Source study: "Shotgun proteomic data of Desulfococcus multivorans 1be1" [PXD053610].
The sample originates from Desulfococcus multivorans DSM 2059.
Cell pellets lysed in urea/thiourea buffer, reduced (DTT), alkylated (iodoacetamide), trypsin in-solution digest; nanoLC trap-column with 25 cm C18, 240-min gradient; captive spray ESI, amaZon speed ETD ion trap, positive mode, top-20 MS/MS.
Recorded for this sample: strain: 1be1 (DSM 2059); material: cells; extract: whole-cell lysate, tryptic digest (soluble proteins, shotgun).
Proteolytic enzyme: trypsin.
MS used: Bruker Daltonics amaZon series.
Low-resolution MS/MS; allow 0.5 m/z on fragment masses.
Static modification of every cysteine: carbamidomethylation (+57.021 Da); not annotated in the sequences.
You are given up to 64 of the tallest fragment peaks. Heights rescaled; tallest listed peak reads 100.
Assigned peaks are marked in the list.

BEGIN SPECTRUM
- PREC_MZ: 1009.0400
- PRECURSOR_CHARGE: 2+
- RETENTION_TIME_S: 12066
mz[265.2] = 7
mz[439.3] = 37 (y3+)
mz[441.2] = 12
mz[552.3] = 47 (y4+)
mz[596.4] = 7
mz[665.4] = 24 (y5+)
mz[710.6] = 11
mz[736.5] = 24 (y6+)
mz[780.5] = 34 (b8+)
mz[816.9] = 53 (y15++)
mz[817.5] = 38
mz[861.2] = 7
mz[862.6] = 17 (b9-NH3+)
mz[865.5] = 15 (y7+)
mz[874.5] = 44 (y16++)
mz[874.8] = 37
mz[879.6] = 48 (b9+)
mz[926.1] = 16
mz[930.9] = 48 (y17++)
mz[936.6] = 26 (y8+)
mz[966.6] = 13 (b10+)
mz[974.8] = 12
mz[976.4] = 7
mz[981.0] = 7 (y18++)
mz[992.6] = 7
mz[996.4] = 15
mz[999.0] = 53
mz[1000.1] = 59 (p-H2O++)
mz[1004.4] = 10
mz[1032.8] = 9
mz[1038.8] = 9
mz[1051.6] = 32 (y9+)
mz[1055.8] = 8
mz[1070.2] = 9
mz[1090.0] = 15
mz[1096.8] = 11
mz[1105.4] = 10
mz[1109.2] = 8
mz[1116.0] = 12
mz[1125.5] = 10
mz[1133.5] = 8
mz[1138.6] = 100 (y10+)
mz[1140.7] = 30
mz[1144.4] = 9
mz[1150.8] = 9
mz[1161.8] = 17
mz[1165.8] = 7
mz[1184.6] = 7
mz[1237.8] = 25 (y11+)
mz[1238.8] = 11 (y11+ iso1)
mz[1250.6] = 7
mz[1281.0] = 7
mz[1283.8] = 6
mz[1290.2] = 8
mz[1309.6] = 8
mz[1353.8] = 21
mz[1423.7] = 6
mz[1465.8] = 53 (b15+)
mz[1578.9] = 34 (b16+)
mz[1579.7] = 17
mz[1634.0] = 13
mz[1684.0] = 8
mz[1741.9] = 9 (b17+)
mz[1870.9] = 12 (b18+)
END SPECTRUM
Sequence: GVLDPLNAVSDAEALLYEK
Posterior probability: 0.99
Modified residues: none
Molecular formula: C90H145N21O31
Calculated monoisotopic mass: 2016.0415 Da
Intensity explained: 59%
Bond coverage: 15 of 18
Protein's organism: Desulfococcus multivorans
Measured neutral mass: 2016.065 Da
Order taken from the database: P5-A8